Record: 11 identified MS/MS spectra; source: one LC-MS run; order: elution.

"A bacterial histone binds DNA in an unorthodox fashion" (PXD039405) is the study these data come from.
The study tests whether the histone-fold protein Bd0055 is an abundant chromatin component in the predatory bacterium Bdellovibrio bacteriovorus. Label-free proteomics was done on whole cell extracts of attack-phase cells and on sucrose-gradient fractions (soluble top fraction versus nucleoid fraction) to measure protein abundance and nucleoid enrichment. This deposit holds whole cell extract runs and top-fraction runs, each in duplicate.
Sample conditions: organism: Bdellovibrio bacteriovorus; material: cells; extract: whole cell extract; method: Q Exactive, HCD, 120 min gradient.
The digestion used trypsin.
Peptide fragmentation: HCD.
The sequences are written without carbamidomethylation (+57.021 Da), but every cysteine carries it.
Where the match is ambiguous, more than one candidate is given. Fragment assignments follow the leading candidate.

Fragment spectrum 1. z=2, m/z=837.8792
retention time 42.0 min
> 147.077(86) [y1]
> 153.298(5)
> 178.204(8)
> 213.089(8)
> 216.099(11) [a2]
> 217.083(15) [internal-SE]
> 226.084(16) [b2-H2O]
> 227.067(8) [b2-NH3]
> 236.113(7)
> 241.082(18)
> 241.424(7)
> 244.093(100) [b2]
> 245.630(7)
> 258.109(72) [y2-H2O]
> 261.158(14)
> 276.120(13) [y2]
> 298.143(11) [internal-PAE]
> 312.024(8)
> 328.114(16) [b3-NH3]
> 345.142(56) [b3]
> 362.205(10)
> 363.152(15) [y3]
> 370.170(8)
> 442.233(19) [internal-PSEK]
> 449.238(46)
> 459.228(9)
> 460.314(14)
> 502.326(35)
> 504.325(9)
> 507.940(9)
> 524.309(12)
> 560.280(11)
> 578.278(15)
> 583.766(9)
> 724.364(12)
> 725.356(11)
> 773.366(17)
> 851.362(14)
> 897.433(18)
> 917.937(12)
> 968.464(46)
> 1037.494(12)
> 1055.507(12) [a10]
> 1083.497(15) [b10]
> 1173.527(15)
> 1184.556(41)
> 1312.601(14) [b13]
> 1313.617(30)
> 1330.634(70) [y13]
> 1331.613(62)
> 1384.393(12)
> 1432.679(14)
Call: NETPSEKPAESAASEQ
Posterior probability: 90%
Alternative assignments: none found
Theoretical neutral mass: 1673.7380 Da
Bond coverage: 6 of 15
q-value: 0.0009

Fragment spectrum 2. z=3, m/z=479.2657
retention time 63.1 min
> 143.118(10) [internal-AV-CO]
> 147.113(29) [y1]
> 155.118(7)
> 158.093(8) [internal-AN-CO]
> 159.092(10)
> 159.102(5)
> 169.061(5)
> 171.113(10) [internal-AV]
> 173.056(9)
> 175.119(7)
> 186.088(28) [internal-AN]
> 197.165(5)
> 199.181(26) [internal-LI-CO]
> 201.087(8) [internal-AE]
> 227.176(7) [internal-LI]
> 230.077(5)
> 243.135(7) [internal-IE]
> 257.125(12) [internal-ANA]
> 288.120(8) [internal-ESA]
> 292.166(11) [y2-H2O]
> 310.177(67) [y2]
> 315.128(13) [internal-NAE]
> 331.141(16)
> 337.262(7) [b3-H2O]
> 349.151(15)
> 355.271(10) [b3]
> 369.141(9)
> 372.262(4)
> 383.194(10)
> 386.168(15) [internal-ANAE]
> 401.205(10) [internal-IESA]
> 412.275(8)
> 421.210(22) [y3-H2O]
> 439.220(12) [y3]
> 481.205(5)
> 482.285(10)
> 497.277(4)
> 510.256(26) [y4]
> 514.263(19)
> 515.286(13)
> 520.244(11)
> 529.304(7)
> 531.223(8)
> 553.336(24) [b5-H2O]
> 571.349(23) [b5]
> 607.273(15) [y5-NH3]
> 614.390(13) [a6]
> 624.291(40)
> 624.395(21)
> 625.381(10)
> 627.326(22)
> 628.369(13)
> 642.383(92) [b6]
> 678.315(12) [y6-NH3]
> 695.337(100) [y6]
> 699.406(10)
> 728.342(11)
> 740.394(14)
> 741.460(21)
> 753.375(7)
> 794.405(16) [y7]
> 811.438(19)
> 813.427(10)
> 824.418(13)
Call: KLIESAVANAEYK
Posterior probability: 99%
Alternative assignments: none found
Theoretical neutral mass: 1434.7718 Da
Bond coverage: 8 of 12
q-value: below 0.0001

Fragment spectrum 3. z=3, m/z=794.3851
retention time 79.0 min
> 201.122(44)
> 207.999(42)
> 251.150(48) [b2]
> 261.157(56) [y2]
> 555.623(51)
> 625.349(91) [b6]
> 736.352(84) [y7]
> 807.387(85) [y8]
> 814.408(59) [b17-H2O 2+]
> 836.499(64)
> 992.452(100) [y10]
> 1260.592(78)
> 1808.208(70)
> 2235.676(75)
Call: LHGVFAITSSM(+15.99)ASANAASSDSVNK
Posterior probability: 90%
Alternative assignments: none found
Theoretical neutral mass: 2380.1329 Da
Bond coverage: 6 of 23
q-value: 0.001

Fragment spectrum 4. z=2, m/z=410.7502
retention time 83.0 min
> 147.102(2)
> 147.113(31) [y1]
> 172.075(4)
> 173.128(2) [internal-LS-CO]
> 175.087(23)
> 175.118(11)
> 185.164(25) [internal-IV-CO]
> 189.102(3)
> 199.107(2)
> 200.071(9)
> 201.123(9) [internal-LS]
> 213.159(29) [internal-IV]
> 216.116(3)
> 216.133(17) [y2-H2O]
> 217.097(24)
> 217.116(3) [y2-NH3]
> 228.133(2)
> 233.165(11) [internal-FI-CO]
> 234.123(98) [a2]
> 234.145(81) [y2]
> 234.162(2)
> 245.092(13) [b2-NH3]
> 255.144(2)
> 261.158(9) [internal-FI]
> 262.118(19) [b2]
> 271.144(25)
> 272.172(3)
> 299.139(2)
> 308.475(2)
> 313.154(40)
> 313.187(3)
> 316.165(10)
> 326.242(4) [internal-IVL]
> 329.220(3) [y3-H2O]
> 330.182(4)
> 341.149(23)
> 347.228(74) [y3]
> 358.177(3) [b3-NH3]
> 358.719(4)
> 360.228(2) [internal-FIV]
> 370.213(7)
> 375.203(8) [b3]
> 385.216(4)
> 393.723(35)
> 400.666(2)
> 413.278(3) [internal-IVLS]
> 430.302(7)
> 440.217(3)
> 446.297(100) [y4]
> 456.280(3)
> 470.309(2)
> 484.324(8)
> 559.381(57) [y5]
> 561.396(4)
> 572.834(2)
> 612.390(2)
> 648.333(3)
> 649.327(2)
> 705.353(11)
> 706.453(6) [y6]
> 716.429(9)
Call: NFIVLSK
Posterior probability: 99%
Alternative assignments: none found
Theoretical neutral mass: 819.4854 Da
Bond coverage: 6 of 6
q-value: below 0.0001

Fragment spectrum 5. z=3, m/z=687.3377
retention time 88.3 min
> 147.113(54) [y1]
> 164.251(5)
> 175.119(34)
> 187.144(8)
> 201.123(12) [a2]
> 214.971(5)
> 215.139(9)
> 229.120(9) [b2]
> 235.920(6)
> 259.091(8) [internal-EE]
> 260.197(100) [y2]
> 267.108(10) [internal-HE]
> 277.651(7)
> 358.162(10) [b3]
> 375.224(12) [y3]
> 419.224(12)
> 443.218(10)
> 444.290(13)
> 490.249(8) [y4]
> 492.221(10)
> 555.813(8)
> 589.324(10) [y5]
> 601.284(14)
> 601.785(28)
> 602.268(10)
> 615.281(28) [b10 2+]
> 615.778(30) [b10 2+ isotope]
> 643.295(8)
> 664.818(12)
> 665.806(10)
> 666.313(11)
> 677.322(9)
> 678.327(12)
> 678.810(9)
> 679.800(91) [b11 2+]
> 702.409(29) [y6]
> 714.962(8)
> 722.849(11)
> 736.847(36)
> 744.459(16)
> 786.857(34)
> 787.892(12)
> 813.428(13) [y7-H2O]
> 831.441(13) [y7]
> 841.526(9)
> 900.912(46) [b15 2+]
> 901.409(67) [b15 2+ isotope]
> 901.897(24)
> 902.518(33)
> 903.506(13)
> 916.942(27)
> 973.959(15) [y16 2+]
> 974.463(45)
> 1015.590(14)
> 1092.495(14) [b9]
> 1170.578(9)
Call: IDEENRFSTHELVDDLK
Posterior probability: 99%
Alternative assignments: none found
Theoretical neutral mass: 2058.9858 Da
Bond coverage: 11 of 16
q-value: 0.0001

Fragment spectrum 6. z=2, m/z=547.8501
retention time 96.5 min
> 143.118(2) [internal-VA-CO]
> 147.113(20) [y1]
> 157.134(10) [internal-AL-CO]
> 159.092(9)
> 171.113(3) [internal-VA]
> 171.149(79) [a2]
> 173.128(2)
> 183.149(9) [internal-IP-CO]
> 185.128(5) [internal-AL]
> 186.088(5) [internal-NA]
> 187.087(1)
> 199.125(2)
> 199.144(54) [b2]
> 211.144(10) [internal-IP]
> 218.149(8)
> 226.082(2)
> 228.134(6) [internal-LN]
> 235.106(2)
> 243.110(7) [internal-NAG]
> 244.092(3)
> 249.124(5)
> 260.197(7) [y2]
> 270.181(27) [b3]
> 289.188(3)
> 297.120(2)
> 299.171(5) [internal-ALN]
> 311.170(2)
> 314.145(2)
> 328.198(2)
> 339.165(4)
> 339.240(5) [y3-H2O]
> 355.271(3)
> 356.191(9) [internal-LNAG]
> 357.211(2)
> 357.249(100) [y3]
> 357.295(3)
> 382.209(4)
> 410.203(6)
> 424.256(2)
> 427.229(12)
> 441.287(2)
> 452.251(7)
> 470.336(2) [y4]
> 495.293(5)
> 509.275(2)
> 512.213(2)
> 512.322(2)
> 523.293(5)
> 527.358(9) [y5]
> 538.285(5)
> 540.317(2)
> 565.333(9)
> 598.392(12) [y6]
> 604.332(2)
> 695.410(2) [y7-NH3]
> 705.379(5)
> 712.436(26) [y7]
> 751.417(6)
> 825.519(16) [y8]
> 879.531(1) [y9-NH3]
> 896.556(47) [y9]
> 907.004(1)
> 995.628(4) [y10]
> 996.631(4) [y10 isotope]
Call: VVALNAGIPLK
Posterior probability: 99%
Alternative assignments: none found
Theoretical neutral mass: 1093.6859 Da
Bond coverage: 10 of 10
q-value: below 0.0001
Another precursor seems to contribute: QDVWLYAAK, 2+, precursor 547.29. Ions: 218.149 is y2; 244.092 is b2; 289.188 is y3; 452.251 is y4; 565.333 is y5; 751.417 is y6

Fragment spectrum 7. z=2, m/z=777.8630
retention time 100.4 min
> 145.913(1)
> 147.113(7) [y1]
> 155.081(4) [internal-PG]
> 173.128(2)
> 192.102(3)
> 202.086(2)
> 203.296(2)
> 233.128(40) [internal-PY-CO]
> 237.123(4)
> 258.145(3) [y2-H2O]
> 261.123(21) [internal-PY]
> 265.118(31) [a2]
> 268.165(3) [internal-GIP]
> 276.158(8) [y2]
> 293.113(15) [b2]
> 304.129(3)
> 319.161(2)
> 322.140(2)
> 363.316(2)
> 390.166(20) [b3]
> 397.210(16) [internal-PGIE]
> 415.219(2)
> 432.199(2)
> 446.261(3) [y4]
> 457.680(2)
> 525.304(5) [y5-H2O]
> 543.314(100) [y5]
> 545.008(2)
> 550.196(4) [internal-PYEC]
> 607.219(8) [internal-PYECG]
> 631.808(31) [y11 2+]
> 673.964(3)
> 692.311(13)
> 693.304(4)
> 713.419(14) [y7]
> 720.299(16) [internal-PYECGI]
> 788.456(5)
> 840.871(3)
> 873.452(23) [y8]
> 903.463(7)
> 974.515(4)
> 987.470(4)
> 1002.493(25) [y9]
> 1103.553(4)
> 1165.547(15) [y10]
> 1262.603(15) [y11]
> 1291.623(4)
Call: YEPYECGIPGIEK
Posterior probability: 99%
Alternative assignments: none found
Theoretical neutral mass: 1553.7072 Da
Bond coverage: 9 of 12
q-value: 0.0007

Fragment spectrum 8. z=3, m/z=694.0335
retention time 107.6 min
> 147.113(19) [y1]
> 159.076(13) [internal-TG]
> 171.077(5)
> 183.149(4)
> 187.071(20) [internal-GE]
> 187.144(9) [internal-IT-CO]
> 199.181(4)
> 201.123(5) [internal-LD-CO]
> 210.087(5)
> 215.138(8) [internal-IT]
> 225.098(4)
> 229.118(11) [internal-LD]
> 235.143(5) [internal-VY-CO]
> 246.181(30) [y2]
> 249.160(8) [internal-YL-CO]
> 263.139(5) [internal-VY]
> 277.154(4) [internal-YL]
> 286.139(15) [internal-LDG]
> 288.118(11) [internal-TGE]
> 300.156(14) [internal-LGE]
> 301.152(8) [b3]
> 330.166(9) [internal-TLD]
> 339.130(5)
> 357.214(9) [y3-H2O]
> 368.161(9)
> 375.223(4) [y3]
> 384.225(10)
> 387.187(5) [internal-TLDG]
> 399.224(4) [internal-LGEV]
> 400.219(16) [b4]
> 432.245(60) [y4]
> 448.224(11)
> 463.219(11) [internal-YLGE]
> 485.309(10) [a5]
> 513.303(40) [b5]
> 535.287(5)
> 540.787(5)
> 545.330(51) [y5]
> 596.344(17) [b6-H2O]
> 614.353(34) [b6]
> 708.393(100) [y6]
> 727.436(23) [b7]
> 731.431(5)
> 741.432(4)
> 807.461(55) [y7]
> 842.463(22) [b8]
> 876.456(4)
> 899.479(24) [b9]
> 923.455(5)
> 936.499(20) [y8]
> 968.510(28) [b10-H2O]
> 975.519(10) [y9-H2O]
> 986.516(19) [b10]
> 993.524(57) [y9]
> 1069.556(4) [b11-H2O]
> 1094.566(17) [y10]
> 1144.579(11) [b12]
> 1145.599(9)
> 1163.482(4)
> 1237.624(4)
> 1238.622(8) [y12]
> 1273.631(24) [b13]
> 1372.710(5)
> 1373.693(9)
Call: KGDVITLDGSTGEVYLGEVK
Posterior probability: 99%
Alternative assignments: none found
Theoretical neutral mass: 2079.0736 Da
Bond coverage: 17 of 19
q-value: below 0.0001

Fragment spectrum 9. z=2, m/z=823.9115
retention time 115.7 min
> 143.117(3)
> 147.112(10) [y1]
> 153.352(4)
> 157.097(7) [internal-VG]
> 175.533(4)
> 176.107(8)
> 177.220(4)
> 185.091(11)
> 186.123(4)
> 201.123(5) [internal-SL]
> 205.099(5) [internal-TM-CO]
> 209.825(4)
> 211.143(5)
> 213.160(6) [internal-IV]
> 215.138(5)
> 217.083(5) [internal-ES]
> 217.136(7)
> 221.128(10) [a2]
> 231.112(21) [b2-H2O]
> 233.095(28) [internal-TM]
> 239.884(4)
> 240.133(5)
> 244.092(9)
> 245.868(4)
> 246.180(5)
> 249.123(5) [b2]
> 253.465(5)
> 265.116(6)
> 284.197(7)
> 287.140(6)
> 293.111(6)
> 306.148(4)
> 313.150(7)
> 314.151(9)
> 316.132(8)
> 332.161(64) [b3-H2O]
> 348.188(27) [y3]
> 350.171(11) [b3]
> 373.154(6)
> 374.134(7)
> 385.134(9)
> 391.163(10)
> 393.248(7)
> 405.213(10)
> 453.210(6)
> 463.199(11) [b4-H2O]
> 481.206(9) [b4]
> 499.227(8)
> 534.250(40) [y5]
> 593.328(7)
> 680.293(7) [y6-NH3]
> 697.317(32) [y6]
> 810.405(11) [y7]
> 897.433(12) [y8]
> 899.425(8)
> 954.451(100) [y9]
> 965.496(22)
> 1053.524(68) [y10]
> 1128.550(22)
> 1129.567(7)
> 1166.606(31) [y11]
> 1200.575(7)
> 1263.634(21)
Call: FTTMIVGSLYGESNK
Posterior probability: 99%
Alternative assignments: none found
Theoretical neutral mass: 1645.8022 Da
Bond coverage: 11 of 14
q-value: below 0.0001
Another precursor seems to contribute: QDFQYSEGVAEFVK, 2+, precursor 823.89. Ions: 244.092 is b2; 246.180 is y2; 391.163 is b3; 393.248 is y3; 593.328 is y5; 965.496 is y9; 1128.550 is y10

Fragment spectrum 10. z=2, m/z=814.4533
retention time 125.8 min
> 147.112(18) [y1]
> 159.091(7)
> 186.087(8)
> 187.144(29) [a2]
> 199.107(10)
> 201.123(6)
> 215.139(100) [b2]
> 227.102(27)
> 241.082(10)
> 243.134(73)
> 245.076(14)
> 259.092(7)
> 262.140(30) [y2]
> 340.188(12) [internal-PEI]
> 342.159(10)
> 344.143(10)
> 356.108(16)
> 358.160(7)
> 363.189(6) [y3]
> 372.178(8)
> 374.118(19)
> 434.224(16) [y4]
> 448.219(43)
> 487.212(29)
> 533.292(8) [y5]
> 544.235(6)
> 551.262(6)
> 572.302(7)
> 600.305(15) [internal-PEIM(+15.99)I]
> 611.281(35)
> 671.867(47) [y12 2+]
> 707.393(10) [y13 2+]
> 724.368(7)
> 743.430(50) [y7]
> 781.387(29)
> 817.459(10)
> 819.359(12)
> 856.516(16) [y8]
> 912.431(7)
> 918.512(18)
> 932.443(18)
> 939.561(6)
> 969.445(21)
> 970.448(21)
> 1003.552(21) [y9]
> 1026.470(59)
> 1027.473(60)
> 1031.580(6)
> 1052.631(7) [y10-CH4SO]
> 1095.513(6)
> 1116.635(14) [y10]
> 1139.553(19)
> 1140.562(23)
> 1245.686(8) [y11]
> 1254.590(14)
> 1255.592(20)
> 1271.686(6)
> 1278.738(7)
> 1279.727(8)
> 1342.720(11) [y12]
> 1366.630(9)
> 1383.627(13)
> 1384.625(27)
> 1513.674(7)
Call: TLAPEIM(+15.99)IPLVATDK
Posterior probability: 99%
Alternative assignments: none found
Theoretical neutral mass: 1626.8902 Da
Bond coverage: 12 of 14
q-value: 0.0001

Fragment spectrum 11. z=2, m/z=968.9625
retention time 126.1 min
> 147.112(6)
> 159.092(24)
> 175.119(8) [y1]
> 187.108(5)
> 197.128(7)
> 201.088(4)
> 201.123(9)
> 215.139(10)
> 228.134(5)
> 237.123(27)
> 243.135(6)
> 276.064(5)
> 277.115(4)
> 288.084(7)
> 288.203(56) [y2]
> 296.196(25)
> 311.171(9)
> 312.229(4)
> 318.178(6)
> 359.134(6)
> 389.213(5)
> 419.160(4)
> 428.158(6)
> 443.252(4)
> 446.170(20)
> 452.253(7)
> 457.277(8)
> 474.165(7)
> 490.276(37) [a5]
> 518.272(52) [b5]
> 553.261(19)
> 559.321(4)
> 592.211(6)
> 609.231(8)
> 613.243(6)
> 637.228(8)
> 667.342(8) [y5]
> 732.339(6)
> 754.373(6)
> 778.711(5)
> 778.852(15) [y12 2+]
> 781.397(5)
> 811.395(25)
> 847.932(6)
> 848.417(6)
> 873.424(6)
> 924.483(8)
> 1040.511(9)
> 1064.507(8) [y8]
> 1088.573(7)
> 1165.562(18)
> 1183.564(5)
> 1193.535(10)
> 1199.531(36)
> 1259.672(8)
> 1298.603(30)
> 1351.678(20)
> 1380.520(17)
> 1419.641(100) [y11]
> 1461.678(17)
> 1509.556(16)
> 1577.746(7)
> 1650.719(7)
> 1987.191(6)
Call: (-17.03)-QVGLHPEEYSFYTDLR
Posterior probability: 90%
Alternative assignments: none found
Theoretical neutral mass: 1935.9003 Da
Bond coverage: 6 of 15
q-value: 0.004